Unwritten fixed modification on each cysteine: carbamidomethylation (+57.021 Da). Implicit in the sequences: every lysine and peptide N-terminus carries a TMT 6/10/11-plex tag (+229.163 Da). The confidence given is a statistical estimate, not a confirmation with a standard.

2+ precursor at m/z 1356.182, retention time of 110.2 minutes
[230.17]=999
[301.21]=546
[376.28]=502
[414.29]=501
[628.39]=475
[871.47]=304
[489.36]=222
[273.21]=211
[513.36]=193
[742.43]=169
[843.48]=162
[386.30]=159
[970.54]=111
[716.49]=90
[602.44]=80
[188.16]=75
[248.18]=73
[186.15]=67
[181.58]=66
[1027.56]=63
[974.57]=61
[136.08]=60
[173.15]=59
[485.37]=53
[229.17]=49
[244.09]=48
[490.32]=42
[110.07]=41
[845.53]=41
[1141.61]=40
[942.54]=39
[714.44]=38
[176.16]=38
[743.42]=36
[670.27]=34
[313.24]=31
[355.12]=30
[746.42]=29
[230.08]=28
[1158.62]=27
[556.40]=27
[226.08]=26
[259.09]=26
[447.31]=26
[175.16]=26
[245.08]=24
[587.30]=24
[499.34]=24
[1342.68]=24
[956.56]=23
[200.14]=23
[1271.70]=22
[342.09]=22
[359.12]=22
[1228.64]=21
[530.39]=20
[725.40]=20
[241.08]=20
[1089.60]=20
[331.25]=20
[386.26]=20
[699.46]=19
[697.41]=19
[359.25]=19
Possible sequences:
1. ALVDNEVGNSNIS[Phospho]DEENIIK, probability 0.99
PTMs: phosphorylation on S13
Molecular formula: C106[13C]8H190N27[15N]2O44P
Cleavages seen: 18 of 19
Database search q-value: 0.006
Source protein: RNA-binding protein, putative (PF3D7_0605100, C6KSP9)
Species: Plasmodium falciparum
Measured neutral mass: 2710.349 Da
Ions assigned: 226.08 -> int NE-H2O; 230.08 -> int DN; 230.17 -> whole tag; 241.08 -> int EE-H2O; 244.09 -> int NE; 245.08 -> int DE; 259.09 -> int EE; 273.21 -> a1; 301.21 -> b1; 359.12 -> int DNE; 359.25 -> y1-NH3; 376.28 -> y1; 386.30 -> a2; 414.29 -> b2; 485.37 -> a3; 489.36 -> y2; 513.36 -> b3; 602.44 -> y3; 628.39 -> b4; 699.46 -> y4-NH3; 714.44 -> a5; 716.49 -> y4; 725.40 -> b5-NH3; 742.43 -> b5; 843.48 -> a6; 845.53 -> y5; 871.47 -> b6; 942.54 -> a7; 956.56 -> y6-H2O; 970.54 -> b7; 974.57 -> y6; 1027.56 -> b8; 1089.60 -> y7; 1141.61 -> b9; 1158.62 -> y8-H3PO4; 1228.64 -> b10; 1271.70 -> y9-H3PO4; 1342.68 -> b11

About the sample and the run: The material is from Plasmodium falciparum 3D7. Sample conditions: strain: 3D7 DiCre PP7-HA:loxP; material: schizonts (saponin-lysed parasite pellet); medium: RPMI 1640 with Albumax II in human erythrocytes; extract: SMOAC phosphopeptide enrichment, basic reversed-phase fractionation; tmt channels: vehicle (DMSO) vs rapamycin-induced PP7 disruption, 5 each; fraction: fraction 4. Proteolysis was carried out with trypsin. Fragmentation was carried out by HCD, with Orbitrap Eclipse as the instrument.